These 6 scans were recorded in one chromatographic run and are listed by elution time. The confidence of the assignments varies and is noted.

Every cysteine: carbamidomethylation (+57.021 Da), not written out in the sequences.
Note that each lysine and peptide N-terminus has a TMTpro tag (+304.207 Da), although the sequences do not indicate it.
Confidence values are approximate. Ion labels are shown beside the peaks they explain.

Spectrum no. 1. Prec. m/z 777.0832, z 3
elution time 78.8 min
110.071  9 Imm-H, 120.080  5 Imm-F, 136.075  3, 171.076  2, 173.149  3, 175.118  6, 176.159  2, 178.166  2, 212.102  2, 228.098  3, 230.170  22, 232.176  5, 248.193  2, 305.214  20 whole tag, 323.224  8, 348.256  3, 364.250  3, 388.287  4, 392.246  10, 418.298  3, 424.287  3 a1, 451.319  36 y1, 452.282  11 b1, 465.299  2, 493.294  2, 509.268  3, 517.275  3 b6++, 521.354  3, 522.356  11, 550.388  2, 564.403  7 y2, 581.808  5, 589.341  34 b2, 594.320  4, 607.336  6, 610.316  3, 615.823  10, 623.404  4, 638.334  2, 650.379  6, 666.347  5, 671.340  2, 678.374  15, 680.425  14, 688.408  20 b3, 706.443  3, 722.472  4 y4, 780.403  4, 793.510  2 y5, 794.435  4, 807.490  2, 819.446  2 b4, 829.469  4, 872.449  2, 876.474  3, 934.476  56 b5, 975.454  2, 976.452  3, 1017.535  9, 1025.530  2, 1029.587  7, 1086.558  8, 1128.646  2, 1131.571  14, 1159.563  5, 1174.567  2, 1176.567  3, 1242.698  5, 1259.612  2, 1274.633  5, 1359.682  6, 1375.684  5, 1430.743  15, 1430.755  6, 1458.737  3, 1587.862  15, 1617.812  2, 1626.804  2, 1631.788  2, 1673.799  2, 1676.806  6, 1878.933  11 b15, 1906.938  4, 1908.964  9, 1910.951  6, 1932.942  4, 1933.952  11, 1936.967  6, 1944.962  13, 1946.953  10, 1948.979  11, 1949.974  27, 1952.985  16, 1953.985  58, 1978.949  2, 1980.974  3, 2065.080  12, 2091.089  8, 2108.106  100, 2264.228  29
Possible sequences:
1) FHVMDVQ[Deamidated]GSTEASAIK [0.98]
Formula: C90[13C]14H167N21[15N]4O32S
Monoisotopic mass: 2328.2281 Da
Intensity explained: 25%
Backbone bonds with an ion: 10 of 15
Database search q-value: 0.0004
Order taken from the database: Q7-E11, S13-A14

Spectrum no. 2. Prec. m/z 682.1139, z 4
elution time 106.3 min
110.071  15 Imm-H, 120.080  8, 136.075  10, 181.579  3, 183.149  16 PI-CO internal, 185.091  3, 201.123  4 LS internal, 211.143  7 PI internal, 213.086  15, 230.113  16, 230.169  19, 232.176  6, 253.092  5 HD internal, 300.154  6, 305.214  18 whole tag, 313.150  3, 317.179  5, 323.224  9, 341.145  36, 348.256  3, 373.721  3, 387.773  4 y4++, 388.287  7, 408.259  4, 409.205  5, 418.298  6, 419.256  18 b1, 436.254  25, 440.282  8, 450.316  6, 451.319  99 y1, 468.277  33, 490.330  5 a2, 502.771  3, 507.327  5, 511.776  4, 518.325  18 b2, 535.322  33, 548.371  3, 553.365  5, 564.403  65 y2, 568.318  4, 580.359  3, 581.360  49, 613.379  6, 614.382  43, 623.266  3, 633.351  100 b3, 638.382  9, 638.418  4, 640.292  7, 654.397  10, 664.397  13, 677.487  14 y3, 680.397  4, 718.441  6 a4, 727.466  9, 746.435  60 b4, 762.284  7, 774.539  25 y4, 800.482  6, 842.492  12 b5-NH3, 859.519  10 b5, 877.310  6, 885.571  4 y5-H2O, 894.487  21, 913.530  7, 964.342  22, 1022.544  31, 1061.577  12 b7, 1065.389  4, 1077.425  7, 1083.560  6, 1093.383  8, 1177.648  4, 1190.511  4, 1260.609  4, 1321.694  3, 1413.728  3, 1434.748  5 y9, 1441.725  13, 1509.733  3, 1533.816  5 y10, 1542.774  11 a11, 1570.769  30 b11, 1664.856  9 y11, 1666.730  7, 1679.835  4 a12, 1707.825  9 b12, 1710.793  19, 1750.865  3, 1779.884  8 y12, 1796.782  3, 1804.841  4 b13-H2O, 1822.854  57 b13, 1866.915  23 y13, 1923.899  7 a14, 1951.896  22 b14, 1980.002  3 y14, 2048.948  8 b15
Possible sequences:
1) NVDLLSDMVQEHDEPILK, carrying a sodium ion in place of a proton (+21.982 Da) at an undetermined site [0.90]

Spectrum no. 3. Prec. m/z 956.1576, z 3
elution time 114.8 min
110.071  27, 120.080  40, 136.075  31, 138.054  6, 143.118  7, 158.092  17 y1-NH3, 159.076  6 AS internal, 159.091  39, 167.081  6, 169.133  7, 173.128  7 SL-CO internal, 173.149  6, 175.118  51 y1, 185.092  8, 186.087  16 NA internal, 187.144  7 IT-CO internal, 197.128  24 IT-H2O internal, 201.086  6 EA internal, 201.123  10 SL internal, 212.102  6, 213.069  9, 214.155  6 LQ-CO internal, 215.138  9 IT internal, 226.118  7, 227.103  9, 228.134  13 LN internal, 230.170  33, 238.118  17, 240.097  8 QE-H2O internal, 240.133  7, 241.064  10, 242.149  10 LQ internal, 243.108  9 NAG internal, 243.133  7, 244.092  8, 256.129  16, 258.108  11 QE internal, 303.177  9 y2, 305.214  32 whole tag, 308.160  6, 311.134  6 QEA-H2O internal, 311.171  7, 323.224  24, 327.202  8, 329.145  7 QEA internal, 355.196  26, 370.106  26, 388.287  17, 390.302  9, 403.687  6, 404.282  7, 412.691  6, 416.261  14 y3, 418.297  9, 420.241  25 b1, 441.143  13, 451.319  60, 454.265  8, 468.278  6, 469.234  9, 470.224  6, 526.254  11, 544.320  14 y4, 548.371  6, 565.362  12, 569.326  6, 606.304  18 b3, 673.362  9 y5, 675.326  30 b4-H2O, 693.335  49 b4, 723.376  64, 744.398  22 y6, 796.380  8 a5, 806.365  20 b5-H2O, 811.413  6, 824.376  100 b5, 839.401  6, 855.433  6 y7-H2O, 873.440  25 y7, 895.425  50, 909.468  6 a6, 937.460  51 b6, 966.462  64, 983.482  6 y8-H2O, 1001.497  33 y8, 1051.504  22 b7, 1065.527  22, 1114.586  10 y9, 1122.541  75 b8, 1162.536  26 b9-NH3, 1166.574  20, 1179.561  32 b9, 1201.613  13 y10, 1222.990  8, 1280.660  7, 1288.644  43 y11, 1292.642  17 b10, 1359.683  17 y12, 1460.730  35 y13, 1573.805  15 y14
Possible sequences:
1) N[Deamidated]GESMLNAGLITASSLQEAEQLQR with an M+1 precursor [0.90]
Formula: C113[13C]7H202N32[15N]2O44S
Monoisotopic mass: 2864.4510 Da
Intensity explained: 54%
Backbone bonds with an ion: 22 of 23
Order taken from the database: G2-E3

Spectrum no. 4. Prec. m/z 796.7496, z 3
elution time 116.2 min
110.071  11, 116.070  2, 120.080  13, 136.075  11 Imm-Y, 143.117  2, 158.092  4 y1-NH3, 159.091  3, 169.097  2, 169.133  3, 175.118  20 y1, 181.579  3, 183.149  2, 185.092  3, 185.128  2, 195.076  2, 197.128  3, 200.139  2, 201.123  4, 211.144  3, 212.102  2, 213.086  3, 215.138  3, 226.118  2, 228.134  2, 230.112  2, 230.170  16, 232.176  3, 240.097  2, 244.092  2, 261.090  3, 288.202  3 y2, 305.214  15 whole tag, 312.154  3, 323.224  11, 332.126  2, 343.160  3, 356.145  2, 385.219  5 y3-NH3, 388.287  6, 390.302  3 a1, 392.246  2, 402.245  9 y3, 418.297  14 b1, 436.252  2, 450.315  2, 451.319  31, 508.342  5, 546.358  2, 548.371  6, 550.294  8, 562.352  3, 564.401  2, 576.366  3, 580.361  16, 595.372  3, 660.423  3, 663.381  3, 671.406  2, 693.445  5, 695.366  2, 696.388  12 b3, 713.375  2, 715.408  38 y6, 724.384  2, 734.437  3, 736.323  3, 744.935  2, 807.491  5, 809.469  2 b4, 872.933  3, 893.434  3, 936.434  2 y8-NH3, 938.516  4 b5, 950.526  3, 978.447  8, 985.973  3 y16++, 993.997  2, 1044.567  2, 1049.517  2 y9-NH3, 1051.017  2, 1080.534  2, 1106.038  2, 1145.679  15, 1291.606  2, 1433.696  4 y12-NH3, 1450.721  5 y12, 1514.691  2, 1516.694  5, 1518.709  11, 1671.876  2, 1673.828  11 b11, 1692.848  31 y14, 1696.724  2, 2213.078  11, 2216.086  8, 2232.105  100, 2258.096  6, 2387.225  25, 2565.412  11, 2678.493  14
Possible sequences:
1) LYDIEQQQITDALENIR and a sodium ion in place of a proton (+21.982 Da), position not fixed by the fragments [0.90]

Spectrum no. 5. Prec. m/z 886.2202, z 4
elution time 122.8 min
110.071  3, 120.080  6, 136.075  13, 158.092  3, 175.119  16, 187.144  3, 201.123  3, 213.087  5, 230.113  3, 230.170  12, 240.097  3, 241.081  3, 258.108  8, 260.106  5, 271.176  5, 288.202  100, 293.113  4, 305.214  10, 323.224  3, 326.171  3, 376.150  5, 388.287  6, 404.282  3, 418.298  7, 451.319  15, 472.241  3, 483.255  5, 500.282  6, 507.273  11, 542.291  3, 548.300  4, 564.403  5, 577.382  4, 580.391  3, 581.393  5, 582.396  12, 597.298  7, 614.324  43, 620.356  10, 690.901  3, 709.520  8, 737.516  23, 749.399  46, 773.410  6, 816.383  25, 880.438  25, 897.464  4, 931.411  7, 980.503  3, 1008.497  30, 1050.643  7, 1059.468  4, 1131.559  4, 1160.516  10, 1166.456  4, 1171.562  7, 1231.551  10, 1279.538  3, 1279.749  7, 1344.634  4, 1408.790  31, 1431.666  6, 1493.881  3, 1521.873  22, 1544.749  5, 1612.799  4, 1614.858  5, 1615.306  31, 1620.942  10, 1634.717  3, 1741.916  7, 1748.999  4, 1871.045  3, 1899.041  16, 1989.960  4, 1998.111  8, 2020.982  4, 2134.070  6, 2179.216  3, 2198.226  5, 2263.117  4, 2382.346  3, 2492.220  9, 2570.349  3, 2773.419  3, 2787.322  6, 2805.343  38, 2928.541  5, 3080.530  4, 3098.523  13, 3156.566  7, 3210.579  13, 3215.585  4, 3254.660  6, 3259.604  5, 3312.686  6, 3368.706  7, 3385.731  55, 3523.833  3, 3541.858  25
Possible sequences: no peptide assigned

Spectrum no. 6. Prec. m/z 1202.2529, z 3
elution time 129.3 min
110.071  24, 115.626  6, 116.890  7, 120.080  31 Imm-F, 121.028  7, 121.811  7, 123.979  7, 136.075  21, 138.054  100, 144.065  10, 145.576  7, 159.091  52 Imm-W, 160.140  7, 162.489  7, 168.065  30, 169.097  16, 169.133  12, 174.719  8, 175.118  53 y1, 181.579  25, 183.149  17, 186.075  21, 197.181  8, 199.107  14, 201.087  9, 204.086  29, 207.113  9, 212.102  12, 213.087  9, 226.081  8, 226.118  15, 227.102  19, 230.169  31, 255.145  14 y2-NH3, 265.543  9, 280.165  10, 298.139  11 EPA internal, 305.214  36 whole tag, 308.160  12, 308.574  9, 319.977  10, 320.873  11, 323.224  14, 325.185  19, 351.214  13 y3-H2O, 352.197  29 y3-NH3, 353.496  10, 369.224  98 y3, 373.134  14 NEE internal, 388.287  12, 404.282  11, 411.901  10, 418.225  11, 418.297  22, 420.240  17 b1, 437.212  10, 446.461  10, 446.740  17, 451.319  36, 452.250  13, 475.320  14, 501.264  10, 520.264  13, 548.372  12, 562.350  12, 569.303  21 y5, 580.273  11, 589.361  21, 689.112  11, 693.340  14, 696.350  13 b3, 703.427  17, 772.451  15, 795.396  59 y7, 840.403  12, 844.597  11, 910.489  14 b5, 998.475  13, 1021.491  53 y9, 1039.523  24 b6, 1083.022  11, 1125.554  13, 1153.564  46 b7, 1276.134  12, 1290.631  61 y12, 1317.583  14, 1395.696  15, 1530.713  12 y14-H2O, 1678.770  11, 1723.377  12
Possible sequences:
1) DFETLENWM[Oxidation]LQTLNEEPATPEPEAEPPR with an M+1 precursor [0.65]
2) DFETLENW[Oxidation]MLQTLNEEPATPEPEAEPPR with an M+1 precursor [0.20]
3) none of these [0.15]
Positional isomers that this scan does not fully resolve.

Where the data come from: Derived from Mus musculus. Conditions of this sample: material: chondrocytes; extract: total protein (unenriched); fraction: 10. Cleavage enzyme: trypsin. Acquisition was done on Orbitrap Fusion Lumos.